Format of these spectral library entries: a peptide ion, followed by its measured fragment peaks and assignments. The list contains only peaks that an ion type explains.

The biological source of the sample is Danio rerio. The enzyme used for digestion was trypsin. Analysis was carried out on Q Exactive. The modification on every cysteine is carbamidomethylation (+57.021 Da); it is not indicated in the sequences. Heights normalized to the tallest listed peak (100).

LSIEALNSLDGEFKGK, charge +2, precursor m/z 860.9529
120.081 49 immonium F
129.103 72 y1-H2O
130.087 27 y1-NH3
147.113 30 y1
173.128 36 a2
183.114 15 b2-H2O
186.124 11 y2-H2O
201.123 67 b2
204.134 62 y2
296.196 46 b3-H2O
314.171 40 int. IEA
330.166 19 int. SIE
332.230 22 y3
401.206 31 int. SIEA
443.248 16 b4
479.298 33 y4
496.277 33 b5-H2O
514.286 24 b5
639.844 25 y12++
665.361 68 y6
780.387 35 y7
851.946 13 precursor-H2O++
852.438 21 precursor-NH3++
893.468 25 y8
980.507 48 y9
1077.524 19 y10-NH3
1094.549 91 y10
1113.589 19 b11
1190.606 11 y11-NH3
1207.630 76 y11
1260.655 20 y12-H2O
1278.675 100 y12
1390.698 15 y13-NH3
1407.717 33 y13
Conf.: strong

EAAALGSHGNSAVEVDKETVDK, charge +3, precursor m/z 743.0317
173.092 85 a2
183.076 45 b2-H2O
201.086 72 b2
244.128 34 a3
254.113 42 b3-H2O
262.138 81 y2
272.124 72 b3
325.150 62 b4-H2O
343.161 32 b4
456.244 41 b5
462.254 46 y4
573.286 36 y5-H2O
591.293 53 y5
719.391 88 y6
737.365 49 b8
834.415 95 y7
886.426 80 y17++
916.461 73 y8-NH3
933.488 71 y8
942.969 90 y18++
977.445 36 b11-H2O
978.475 57 y19++
1014.001 57 y20++
1044.505 31 y9-H2O
1048.473 52 b12-H2O
1062.523 100 y9
1066.479 35 b12
1161.586 55 y10
1490.717 42 y14
Conf.: very strong

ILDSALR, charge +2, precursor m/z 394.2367
86.097 100 immonium L/I
88.040 4 immonium D
157.133 2 int. AL-CO
158.092 1 y1-NH3
175.118 8 y1
185.128 1 int. AL
199.180 21 a2
201.123 6 int. LD-CO
227.174 5 b2
229.117 3 int. LD
256.092 2 int. DSA-H2O
271.175 3 y2-NH3
274.102 2 int. DSA
288.203 1 y2
342.212 1 y3-NH3
359.239 2 y3
446.269 16 y4
561.297 19 y5
674.380 5 y6
Conf.: very strong

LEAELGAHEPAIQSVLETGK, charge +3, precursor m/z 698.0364
147.112 22 y1
186.123 7 y2-H2O
187.108 17 y2-NH3
204.134 23 y2
215.139 100 a2
242.149 11 int. LGA
243.133 72 b2
266.124 11 int. GAH
296.162 7 b3-H2O
297.154 8 int. QSV-H2O
298.139 9 int. EPA
305.181 32 y3
314.170 14 b3
315.168 7 int. QSV
342.202 11 int. VLE
395.167 14 int. GAHE
416.213 13 y4-H2O
434.224 21 y4
547.307 31 y5
646.376 8 y6
733.406 33 y7
768.905 8 y15++
825.444 8 y16++
861.464 17 y8
916.484 9 y18-H2O++
925.485 14 y18++
950.463 14 b9
974.545 9 y9
1118.541 26 b11
1142.646 53 y11
1271.680 17 y12
1408.740 8 y13
Conf.: very strong